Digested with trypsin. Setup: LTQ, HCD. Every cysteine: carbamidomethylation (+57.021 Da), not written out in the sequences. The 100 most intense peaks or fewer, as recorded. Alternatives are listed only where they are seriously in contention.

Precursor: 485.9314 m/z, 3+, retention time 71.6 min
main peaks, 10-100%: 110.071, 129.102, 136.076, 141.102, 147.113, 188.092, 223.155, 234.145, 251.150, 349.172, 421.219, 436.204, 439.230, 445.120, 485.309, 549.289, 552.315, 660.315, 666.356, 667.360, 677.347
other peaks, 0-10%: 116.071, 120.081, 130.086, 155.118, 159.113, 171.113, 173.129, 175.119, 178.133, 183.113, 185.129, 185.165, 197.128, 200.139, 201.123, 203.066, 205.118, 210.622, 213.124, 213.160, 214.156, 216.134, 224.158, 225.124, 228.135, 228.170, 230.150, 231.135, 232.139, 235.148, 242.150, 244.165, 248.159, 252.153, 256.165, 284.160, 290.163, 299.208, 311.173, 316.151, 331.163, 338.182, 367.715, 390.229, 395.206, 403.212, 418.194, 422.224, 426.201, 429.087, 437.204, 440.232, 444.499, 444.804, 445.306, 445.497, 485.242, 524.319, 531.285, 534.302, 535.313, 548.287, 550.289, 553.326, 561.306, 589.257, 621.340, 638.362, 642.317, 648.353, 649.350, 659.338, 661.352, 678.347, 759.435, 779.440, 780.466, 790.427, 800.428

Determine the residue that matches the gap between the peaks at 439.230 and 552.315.
gap=113.085; residue=leucine or isoleucine (L/I); residue mass=113.084

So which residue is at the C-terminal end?
K, lysine.

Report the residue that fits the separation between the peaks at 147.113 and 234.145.
Gap 87.032: serine (S), residue mass 87.032.

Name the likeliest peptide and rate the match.
HISTLNIQLSDSK [99%]

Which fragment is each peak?
147.113 y1 +K, 234.145 y2 +S, 349.172 y3 +D, 436.204 y4 +S, 549.289 y5 +L, 677.347 y6 +Q, 790.427 y7 +I, 251.150 b2 +HI, 338.182 b3 +S, 439.230 b4 +T, 552.315 b5 +L, 666.356 b6 +N, 779.440 b7 +I, 390.229 b7²⁺, 129.102 y1-H2O, 130.086 y1-NH3, 216.134 y2-H2O, 331.163 y3-H2O, 418.194 y4-H2O, 659.338 y6-H2O, 660.315 y6-NH3, 421.219 b4-H2O, 534.302 b5-H2O, 648.353 b6-H2O, 223.155 a2, 524.319 a5, 638.362 a6, 173.129 internal-IS-CO, 183.113 internal-IS-H2O, 200.139 internal-LN-CO, 201.123 internal-IS, 203.066 internal-SD, 214.156 internal-IQ-CO, 228.135 internal-LN, 242.150 internal-IQ, 316.151 internal-LSD, 110.071 immonium H, 224.158 a2+i, 235.148 y2+i, 252.153 b2+i, 422.224 b4-H2O+i, 437.204 y4+i, 440.232 b4+i, 550.289 y5+i, 667.360 b6+i, 678.347 y6+i